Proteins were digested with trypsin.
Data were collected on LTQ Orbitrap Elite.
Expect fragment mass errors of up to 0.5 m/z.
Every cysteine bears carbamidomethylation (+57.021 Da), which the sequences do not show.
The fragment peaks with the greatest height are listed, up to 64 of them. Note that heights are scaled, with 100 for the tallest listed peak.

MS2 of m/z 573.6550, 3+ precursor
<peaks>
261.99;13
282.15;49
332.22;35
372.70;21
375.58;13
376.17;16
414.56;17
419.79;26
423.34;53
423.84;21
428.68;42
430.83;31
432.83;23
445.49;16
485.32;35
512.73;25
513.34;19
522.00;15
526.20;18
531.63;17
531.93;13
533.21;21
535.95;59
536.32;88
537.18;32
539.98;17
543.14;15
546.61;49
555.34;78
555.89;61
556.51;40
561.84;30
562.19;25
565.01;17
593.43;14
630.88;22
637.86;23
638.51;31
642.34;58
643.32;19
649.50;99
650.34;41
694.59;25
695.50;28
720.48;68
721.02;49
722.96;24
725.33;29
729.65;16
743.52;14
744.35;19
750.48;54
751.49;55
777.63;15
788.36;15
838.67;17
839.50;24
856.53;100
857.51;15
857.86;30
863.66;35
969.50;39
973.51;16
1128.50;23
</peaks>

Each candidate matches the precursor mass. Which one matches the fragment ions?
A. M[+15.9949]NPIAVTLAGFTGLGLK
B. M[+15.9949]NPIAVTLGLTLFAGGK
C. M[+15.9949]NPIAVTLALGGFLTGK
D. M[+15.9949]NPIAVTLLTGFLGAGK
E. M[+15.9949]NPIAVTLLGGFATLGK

The answer is D, M[+15.9949]NPIAVTLLTGFLGAGK. For the b and y ions, the match counts are 7 for A, 8 for B, 8 for C, 13 for D and 10 for E.

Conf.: 0.99
Peak labels: {"y4": 332.22, "y8++": 376.17, "b8-H2O++": 419.79, "b8++": 428.68, "b9++": 485.32, "b10++": 535.95, "b11-H2O++": 555.34, "b12++": 637.86, "b6": 642.34, "b6 isotope": 643.32, "y7": 649.50, "y7 isotope": 650.34, "b13++": 694.59, "b14++": 722.96, "b7-H2O": 725.33, "y15++": 729.65, "b7": 743.52, "y8": 750.48, "b8-NH3": 839.50, "b8": 856.53, "b8 isotope": 857.51, "y9": 863.66}